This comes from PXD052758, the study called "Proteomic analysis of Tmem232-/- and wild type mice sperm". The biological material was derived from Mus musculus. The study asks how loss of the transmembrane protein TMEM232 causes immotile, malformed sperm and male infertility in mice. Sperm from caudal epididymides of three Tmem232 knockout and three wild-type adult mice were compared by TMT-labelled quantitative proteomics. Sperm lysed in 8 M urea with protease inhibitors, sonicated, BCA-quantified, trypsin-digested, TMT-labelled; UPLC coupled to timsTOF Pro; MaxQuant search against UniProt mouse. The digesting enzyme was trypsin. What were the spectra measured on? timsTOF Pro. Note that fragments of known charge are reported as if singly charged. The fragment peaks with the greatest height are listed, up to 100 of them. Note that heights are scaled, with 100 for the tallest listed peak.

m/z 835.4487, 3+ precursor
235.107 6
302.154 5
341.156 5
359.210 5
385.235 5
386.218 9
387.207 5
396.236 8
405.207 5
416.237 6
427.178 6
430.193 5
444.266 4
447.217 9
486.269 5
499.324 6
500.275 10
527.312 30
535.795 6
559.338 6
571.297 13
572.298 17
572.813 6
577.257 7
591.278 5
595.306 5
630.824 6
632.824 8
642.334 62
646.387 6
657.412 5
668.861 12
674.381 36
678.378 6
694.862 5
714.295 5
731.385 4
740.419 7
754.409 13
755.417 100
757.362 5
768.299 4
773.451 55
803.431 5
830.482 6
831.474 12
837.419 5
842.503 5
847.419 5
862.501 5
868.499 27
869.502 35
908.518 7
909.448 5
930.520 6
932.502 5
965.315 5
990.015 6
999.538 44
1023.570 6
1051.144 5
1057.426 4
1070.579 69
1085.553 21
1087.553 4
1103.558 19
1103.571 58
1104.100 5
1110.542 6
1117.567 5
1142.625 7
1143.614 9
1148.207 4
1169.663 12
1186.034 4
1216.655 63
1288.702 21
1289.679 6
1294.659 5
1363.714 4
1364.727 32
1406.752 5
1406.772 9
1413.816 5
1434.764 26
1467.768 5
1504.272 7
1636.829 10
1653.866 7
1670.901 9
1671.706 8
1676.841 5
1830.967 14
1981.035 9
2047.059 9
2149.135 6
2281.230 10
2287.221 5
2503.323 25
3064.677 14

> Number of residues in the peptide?
It contains 23 residues.

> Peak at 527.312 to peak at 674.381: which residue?
The two peaks differ by 147.069; this matches phenylalanine (F), residue mass 147.068.

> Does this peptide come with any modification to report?
The answer is no.

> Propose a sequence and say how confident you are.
{"KVEAVFVGTGDLFAAMLLAWTHK": "99%"}

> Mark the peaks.
int(AAML) at 387.207, b10-NH3++ at 486.269, a5 at 499.324, y8++ at 500.275, b5 at 527.312, y9++ at 535.795, y4 at 571.297, y5 at 642.334, a6 at 646.387, b6 at 674.381, y6 at 755.417, b7 at 773.451, b8 at 830.482, y7 at 868.499, y8 at 999.538, y9 at 1070.579, b11-H2O at 1085.553, b11 at 1103.571, b12 at 1216.655, y11 at 1288.702, b13 at 1363.714, a14 at 1406.772, b14 at 1434.764, b16 at 1636.829, y17 at 1830.967

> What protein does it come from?
Pyridoxal kinase (Pdxk, Q8K183), residues 225 to 247.

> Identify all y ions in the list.
y4, y5, y6, y7, y8, y9, y11 and y17.

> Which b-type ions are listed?
b5, b6, b7, b8, b11, b12, b13, b14 and b16.